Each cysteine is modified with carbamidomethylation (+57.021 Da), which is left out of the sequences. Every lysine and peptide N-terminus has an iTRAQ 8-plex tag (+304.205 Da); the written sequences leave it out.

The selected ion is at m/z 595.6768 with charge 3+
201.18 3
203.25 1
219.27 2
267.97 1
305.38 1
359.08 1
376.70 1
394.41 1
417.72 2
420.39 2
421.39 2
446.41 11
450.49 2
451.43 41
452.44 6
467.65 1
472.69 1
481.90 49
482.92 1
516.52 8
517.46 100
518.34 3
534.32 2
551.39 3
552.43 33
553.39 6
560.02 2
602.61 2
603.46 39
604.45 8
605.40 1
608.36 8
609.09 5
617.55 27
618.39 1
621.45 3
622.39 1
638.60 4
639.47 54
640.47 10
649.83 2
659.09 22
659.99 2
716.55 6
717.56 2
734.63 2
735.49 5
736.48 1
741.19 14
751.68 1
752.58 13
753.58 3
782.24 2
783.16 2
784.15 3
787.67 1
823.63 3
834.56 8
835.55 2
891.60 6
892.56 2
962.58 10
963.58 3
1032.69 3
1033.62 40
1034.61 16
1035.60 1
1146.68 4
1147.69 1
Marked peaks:
* 451.43 = y1
* 552.43 = y2
* 639.47 = y3
* 752.58 = y4
* 823.63 = y5
* 420.39 = b1
* 735.49 = b4
* 834.56 = b5
* 891.60 = b6
* 446.41 = b6^2
* 962.58 = b7
* 481.90 = b7^2
* 1033.62 = b8
* 517.46 = b8^2
* 1146.68 = b9
* 617.55 = b10^2
* 621.45 = y3-H2O
* 734.63 = y4-H2O
* 1032.69 = y8-H2O
* 608.36 = b10-H2O^2
* 659.09 = b11-H2O^2
* 452.44 = y1 iso1
* 553.39 = y2 iso1
* 640.47 = y3 iso1
* 736.48 = b4 iso1
* 753.58 = y4 iso1
* 835.55 = b5 iso1
* 892.56 = b6 iso1
* 963.58 = b7 iso1
* 1034.61 = b8 iso1
* 1147.69 = b9 iso1
Best candidate: DSDIVGAAISTK [0.99]
Mods: only the fixed ones
Molecular formula: C63[13C]14H133N19[15N]2O26
Precursor mass error: -3.1 ppm
Explained intensity: 78%
Bond coverage: 9 of 11
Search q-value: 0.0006

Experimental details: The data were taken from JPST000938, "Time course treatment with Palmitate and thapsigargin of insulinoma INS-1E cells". Sample from Rattus rattus. Recorded for this sample: material: INS-1E insulinoma cells; strain: INS-1E. Protein digestion was performed with trypsin. How were the spectra acquired? On LTQ Orbitrap Velos, using CID. Fragment tolerance: 0.5 m/z.